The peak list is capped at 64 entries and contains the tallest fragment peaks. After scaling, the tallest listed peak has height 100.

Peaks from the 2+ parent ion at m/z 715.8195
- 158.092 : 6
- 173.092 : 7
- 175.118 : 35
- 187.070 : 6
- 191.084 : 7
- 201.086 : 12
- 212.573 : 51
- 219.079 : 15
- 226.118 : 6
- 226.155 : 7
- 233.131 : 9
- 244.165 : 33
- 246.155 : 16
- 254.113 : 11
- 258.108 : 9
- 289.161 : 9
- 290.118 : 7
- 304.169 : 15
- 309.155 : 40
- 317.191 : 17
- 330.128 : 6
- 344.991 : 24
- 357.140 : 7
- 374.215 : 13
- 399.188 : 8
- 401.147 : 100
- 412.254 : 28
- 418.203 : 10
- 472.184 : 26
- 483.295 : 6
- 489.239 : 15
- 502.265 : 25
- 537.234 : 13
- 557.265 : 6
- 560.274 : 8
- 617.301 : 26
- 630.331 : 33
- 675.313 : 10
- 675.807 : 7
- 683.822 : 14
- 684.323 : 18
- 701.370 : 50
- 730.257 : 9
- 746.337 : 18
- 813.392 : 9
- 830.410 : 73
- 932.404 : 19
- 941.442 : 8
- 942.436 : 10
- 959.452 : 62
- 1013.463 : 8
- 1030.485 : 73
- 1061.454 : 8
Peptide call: (-17.03)-QAAM(+15.99)AEEAQQQAR 0.99
Mods: cyclisation to pyroglutamate on the N-terminus and oxidation on M4 | Formula: C56H91N19O23S | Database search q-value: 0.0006 | Organism: Chlamydomonas reinhardtii | Measured neutral mass: 1429.624 Da | Order taken from the database: Q1-A3
Assigned peaks: 158.092: y1-17 | 173.092: internal AE-28 | 175.118: y1 | 191.084: internal AM(+15.99)-28 | 201.086: internal AE | 219.079: internal AM(+15.99) | 226.118: a3 | 246.155: y2 | 254.113: b3 | 290.118: internal AAM(+15.99) | 330.128: internal AEE | 374.215: y3 | 401.147: b4 | 472.184: b5 | 630.331: y5 | 683.822: precursor-64^2 | 684.323: precursor-64^2 13C | 701.370: y6 | 813.392: y7-17 | 830.410: y7 | 941.442: y8-18 | 959.452: y8 | 1013.463: y9-17 | 1030.485: y9

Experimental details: Taxon: Chlamydomonas reinhardtii. The study maps in vivo protease substrates of the two metacaspases (type I and type II) of the green alga Chlamydomonas reinhardtii under standard conditions and salt stress. Wild type and each metacaspase mutant were differentially labelled at protein N-termini, mixed 1:1, and N-terminal peptides enriched, giving four mixed samples (two mutants by two conditions). Proteolysis: trypsin. For these measurements the instrument was Q Exactive HF and fragmentation was done by HCD.